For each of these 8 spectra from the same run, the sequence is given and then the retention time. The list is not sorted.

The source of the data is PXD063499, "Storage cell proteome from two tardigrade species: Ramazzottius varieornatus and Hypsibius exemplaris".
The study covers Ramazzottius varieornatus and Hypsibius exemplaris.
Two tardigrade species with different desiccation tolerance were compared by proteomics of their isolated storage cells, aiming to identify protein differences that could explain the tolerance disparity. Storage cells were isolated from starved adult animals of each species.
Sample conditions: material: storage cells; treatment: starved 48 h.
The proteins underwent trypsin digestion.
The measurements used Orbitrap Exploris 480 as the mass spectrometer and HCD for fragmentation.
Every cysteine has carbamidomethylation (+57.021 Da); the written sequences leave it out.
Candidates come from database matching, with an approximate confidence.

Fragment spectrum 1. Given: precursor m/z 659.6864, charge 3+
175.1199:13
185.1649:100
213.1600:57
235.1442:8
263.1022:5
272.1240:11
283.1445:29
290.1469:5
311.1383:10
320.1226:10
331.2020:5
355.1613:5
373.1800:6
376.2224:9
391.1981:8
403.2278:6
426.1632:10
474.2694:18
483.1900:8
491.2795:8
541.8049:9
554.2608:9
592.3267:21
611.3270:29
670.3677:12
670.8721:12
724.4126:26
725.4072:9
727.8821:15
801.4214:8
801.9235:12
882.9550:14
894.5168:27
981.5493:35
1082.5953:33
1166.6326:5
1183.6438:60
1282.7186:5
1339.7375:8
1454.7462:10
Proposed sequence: IVYFDGVTTSGIIHAIDR
Chance of being right: 99%
Labelled peaks: 175.1199 is y1+ | 185.1649 is a2+ | 213.1600 is b2+ | 263.1022 is internal FD | 272.1240 is internal DGV | 283.1445 is internal YF-CO | 290.1469 is y2+ | 311.1383 is internal YF | 320.1226 is internal FDG | 376.2224 is b3+ | 403.2278 is y3+ | 474.2694 is y4+ | 483.1900 is internal YFDG | 491.2795 is y9++ | 541.8049 is y10++ | 592.3267 is y11++ | 611.3270 is y5+ | 670.3677 is y13++ | 670.8721 is y13++ 13C | 724.4126 is y6+ | 727.8821 is y14++ | 801.4214 is y15++ | 801.9235 is y15++ 13C | 882.9550 is y16++ | 894.5168 is y8+ | 981.5493 is y9+ | 1082.5953 is y10+ | 1166.6326 is y11-NH3+ | 1183.6438 is y11+ | 1282.7186 is y12+ | 1339.7375 is y13+ | 1454.7462 is y14+
Retention time: 101.9 min

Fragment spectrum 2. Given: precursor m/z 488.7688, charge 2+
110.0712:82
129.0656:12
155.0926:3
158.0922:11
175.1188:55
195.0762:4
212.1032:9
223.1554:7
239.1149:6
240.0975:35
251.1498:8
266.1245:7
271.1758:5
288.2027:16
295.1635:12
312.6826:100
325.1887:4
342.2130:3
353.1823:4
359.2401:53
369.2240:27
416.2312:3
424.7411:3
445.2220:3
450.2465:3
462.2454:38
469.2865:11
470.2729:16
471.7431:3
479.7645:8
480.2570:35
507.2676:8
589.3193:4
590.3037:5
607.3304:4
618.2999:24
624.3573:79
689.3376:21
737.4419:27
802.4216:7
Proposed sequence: [Gln->pyro-Glu]-QQLHQAIR
Chance of being right: 98%
Labelled peaks: 110.0712 is immonium H | 158.0922 is y1-NH3+ | 175.1188 is y1+ | 212.1032 is a2+ | 223.1554 is internal LH-CO | 240.0975 is b2+ | 251.1498 is internal LH | 266.1245 is internal HQ | 271.1758 is y2-NH3+ | 288.2027 is y2+ | 312.6826 is y5++ | 325.1887 is a3+ | 342.2130 is y3-NH3+ | 353.1823 is b3+ | 359.2401 is y3+ | 369.2240 is y6++ | 424.7411 is y7-NH3++ | 450.2465 is internal LHQA | 469.2865 is y4-H2O+ | 470.2729 is y4-NH3+ | 479.7645 is prec-H2O++ | 480.2570 is prec-NH3++ | 507.2676 is internal QLHQ | 590.3037 is a5+ | 607.3304 is y5-NH3+ | 618.2999 is b5+ | 624.3573 is y5+ | 689.3376 is b6+ | 737.4419 is y6+ | 802.4216 is b7+
Retention time: 17.0 min

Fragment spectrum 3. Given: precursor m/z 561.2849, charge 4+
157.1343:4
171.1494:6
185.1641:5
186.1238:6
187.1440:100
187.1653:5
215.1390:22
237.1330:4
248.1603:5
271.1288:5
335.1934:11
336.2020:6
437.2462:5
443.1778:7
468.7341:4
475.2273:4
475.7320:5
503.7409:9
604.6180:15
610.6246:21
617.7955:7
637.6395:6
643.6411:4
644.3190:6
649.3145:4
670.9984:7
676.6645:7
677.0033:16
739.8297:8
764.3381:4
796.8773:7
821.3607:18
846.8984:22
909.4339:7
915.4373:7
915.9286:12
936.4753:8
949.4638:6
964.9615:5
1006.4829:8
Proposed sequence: TLVVHTLEDDLGKGDNAESTK
Chance of being right: 99%
Labelled peaks: 186.1238 is internal GK | 187.1440 is a2+ | 215.1390 is b2+ | 237.1330 is internal VH | 248.1603 is y2+ | 335.1934 is y3+ | 336.2020 is internal VVH | 475.2273 is y9++ | 475.7320 is y9++ 13C | 503.7409 is y10++ | 610.6246 is y17+++ | 617.7955 is y12++ | 643.6411 is y18+++ | 649.3145 is y6+ | 676.6645 is y19+++ | 677.0033 is y19+++ 13C | 739.8297 is y14++ | 764.3381 is y7+ | 821.3607 is y8+ | 846.8984 is y16++ | 915.4373 is y17++ | 949.4638 is y9+ | 964.9615 is y18++ | 1006.4829 is y10+
Retention time: 63.9 min

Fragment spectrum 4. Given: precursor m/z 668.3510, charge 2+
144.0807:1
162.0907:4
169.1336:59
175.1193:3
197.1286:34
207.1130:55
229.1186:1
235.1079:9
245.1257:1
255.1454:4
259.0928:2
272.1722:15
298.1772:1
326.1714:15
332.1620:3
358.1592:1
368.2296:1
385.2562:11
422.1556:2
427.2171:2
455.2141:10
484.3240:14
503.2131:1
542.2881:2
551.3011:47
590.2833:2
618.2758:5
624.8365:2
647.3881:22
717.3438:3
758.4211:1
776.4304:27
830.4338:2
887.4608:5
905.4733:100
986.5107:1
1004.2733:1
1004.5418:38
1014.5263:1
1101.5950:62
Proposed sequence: SFPVEEYVLPR
Chance of being right: 99%
Labelled peaks: 169.1336 is internal PV-CO | 175.1193 is y1+ | 197.1286 is internal PV | 207.1130 is a2+ | 229.1186 is internal VE | 235.1079 is b2+ | 255.1454 is y2-NH3+ | 259.0928 is internal EE | 272.1722 is y2+ | 326.1714 is internal PVE | 332.1620 is b3+ | 358.1592 is internal VEE | 368.2296 is y3-NH3+ | 385.2562 is y3+ | 422.1556 is internal EEY | 455.2141 is internal PVEE | 484.3240 is y4+ | 551.3011 is y9++ | 618.2758 is internal PVEEY | 624.8365 is y10++ | 647.3881 is y5+ | 717.3438 is internal PVEEYV | 758.4211 is y6-H2O+ | 776.4304 is y6+ | 887.4608 is y7-H2O+ | 905.4733 is y7+ | 1004.5418 is y8+ | 1101.5950 is y9+
Retention time: 91.9 min

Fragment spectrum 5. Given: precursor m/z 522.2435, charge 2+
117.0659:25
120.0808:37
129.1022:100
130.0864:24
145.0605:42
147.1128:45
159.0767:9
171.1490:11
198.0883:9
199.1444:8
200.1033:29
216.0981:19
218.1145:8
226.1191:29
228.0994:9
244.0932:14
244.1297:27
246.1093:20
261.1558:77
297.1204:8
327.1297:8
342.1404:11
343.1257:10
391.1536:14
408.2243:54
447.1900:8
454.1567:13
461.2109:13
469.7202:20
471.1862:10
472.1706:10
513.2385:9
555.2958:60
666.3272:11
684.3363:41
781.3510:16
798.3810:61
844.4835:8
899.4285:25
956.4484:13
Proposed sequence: SGTNEFFNK
Chance of being right: 99%
Labelled peaks: 117.0659 is a2+ | 120.0808 is immonium F | 129.1022 is y1-H2O+ | 130.0864 is y1-NH3+ | 145.0605 is b2+ | 147.1128 is y1+ | 159.0767 is internal GT | 198.0883 is internal TN-H2O | 216.0981 is internal TN | 218.1145 is a3+ | 228.0994 is b3-H2O+ | 244.0932 is internal NE | 244.1297 is y2-NH3+ | 246.1093 is b3+ | 261.1558 is y2+ | 342.1404 is b4-H2O+ | 343.1257 is b4-NH3+ | 408.2243 is y3+ | 469.7202 is y8-H2O++ | 471.1862 is b5-H2O+ | 472.1706 is b5-NH3+ | 513.2385 is prec-H2O++ | 555.2958 is y4+ | 666.3272 is y5-H2O+ | 684.3363 is y5+ | 781.3510 is y6-NH3+ | 798.3810 is y6+ | 899.4285 is y7+ | 956.4484 is y8+
Retention time: 48.7 min

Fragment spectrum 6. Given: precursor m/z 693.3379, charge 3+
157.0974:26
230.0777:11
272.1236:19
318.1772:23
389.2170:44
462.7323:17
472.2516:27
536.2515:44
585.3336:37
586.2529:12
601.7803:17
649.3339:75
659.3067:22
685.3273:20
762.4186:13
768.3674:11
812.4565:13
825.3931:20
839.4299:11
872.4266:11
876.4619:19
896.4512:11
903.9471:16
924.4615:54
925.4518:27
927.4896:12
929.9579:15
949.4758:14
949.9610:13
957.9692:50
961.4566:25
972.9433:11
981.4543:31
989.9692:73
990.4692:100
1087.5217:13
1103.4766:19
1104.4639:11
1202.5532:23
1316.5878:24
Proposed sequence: VGDEQRPAAYDNLLM[Oxidation]AGNK
Chance of being right: 99%
Labelled peaks: 157.0974 is b2+ | 230.0777 is internal DN | 272.1236 is b3+ | 318.1772 is y3+ | 389.2170 is y4+ | 462.7323 is b9++ | 472.2516 is y5-CH4SO+ | 536.2515 is y5+ | 585.3336 is y6-CH4SO+ | 601.7803 is b11++ | 649.3339 is y6+ | 685.3273 is b6+ | 762.4186 is y7+ | 839.4299 is y15++ | 876.4619 is y8+ | 903.9471 is y16++ | 924.4615 is b9+ | 927.4896 is y9-CH4SO+ | 957.9692 is y18-CH4SO++ | 961.4566 is y17++ | 981.4543 is y18-NH3++ | 989.9692 is y18++ | 990.4692 is y18++ 13C | 1087.5217 is b10+ | 1202.5532 is b11+ | 1316.5878 is b12+
Retention time: 63.3 min

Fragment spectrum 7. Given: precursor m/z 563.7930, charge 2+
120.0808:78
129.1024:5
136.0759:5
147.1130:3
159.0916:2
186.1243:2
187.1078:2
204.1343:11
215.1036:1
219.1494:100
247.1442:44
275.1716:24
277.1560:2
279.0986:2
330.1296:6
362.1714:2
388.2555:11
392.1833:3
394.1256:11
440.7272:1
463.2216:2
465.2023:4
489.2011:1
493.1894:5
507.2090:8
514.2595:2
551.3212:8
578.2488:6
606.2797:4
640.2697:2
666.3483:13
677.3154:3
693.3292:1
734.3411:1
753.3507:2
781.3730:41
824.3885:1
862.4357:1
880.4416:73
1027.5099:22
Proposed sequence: VFVDDYLAGK
Chance of being right: 99%
Labelled peaks: 120.0808 is immonium F | 129.1024 is y1-H2O+ | 136.0759 is immonium Y | 147.1130 is y1+ | 186.1243 is y2-H2O+ | 187.1078 is y2-NH3+ | 204.1343 is y2+ | 215.1036 is internal VD | 219.1494 is a2+ | 247.1442 is b2+ | 275.1716 is y3+ | 277.1560 is internal YL | 279.0986 is internal DY | 330.1296 is internal VDD | 362.1714 is internal FVD | 388.2555 is y4+ | 392.1833 is internal DYL | 394.1256 is internal DDY | 440.7272 is y8++ | 463.2216 is internal DYLA | 493.1894 is internal VDDY | 507.2090 is internal DDYL | 514.2595 is y9++ | 551.3212 is y5+ | 666.3483 is y6+ | 781.3730 is y7+ | 862.4357 is y8-H2O+ | 880.4416 is y8+ | 1027.5099 is y9+
Retention time: 78.3 min

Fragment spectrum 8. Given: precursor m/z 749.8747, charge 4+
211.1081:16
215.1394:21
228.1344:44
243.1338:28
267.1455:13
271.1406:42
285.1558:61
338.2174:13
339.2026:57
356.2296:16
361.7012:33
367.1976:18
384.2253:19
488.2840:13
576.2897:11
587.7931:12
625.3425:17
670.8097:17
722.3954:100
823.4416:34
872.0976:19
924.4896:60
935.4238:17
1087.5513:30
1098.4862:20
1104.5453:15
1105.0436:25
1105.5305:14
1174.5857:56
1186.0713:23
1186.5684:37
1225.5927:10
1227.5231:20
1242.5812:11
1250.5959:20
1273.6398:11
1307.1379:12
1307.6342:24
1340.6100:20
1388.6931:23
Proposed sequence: INGVIEYSADRQYVDVSYTTPHQNVK
Chance of being right: 99%
Labelled peaks: 211.1081 is b2-NH3+ | 215.1394 is internal IE-CO | 228.1344 is b2+ | 243.1338 is internal IE | 267.1455 is b3-H2O+ | 271.1406 is internal NGV | 285.1558 is b3+ | 356.2296 is a4+ | 361.7012 is y6++ | 367.1976 is b4-NH3+ | 384.2253 is b4+ | 488.2840 is y4+ | 576.2897 is internal PHQNV | 587.7931 is y10++ | 625.3425 is y5+ | 722.3954 is y6+ | 823.4416 is y7+ | 924.4896 is y8+ | 1087.5513 is y9+ | 1104.5453 is y19++ | 1105.0436 is y19++ 13C | 1174.5857 is y10+ | 1186.0713 is y20++ | 1186.5684 is b21++ | 1250.5959 is y21++ | 1307.1379 is y22++ | 1307.6342 is y22++ 13C | 1388.6931 is y12+
Retention time: 70.3 min